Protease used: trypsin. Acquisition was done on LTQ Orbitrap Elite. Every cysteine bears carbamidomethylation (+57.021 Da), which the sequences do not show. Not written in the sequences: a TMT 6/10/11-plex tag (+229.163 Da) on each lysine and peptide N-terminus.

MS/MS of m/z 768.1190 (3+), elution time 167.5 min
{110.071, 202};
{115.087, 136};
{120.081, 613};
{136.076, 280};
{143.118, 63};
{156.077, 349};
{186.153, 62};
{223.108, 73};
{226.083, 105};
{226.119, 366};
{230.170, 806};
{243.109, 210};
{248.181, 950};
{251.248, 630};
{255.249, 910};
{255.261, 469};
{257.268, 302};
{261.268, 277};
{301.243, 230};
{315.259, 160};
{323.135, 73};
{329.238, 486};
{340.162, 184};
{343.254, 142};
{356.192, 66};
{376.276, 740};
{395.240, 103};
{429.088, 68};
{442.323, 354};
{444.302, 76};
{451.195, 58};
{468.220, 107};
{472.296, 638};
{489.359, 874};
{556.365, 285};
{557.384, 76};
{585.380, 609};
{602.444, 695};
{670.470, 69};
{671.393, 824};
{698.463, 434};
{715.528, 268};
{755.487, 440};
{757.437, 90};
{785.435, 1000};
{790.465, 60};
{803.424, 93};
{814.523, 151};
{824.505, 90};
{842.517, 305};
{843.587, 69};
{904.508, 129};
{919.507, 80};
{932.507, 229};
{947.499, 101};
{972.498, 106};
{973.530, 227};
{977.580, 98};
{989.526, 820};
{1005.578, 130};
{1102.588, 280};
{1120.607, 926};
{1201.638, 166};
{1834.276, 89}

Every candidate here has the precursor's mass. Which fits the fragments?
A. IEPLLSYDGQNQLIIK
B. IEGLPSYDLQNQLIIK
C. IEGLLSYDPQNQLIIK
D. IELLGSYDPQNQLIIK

Chosen: D (IELLGSYDPQNQLIIK). Totals of matched b and y ions: 7 for A, 7 for B, 11 for C and 13 for D.

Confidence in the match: very strong, 99%
Assigned peaks: 376.276 -> y(1)+ +K | 489.359 -> y(2)+ +I | 602.444 -> y(3)+ +I | 715.528 -> y(4)+ +L | 843.587 -> y(5)+ +Q | 343.254 -> b(1)+ +I | 472.296 -> b(2)+ +E | 585.380 -> b(3)+ +L | 698.463 -> b(4)+ +L | 755.487 -> b(5)+ +G | 842.517 -> b(6)+ +S | 1005.578 -> b(7)+ +Y | 1120.607 -> b(8)+ +D | 824.505 -> b(6)-H2O+ | 1102.588 -> b(8)-H2O+ | 315.259 -> a(1)+ | 444.302 -> a(2)+ | 557.384 -> a(3)+ | 670.470 -> a(4)+ | 814.523 -> a(6)+ | 977.580 -> a(7)+ | 340.162 -> internal PQN | 356.192 -> internal NQL | 468.220 -> internal PQNQ | 136.076 -> imm(Y) | 230.170 -> tag ion